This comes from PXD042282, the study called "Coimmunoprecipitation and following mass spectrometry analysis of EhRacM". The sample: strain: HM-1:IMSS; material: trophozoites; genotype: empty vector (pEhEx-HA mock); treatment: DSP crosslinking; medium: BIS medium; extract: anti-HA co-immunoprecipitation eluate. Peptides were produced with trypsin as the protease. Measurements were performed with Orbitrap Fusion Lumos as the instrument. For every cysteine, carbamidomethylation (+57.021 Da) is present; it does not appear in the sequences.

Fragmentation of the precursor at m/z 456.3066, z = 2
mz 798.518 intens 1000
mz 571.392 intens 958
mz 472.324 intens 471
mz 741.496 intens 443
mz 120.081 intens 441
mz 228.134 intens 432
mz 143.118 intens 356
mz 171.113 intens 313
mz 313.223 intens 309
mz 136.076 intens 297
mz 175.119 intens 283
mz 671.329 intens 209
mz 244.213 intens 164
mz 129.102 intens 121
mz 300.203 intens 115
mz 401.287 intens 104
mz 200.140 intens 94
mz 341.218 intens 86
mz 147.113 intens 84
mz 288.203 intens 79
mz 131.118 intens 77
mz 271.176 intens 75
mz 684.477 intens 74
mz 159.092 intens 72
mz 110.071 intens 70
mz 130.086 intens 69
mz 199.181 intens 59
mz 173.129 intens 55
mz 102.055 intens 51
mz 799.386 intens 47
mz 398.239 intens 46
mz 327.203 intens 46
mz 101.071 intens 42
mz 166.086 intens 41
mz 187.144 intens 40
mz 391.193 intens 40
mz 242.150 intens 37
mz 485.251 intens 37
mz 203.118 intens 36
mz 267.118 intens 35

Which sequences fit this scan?
LGGIVAILR (very high, 99%)

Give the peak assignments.
y1 +R 175.12
y2 +L 288.20
y3 +I 401.29
y4 +A 472.32
y5 +V 571.39
y6 +I 684.48
y7 +G 741.50
y8 +G 798.52
b2 +LG 171.11
b3 +G 228.13
b4 +I 341.22
y2-NH3 271.18
a2 143.12
a3 200.14
a4 313.22
int(GGIV) 327.20

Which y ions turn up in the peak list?
y1, y2, y3, y4, y5, y6, y7 and y8.

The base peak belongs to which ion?
At m/z 798.518: y8, corresponding to the last 8 residues (GGIVAILR), charge 1+.

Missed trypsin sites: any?
It has none.

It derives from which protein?
Pelota protein, putative (EHI_019600, C4MA46), residues 353 to 361.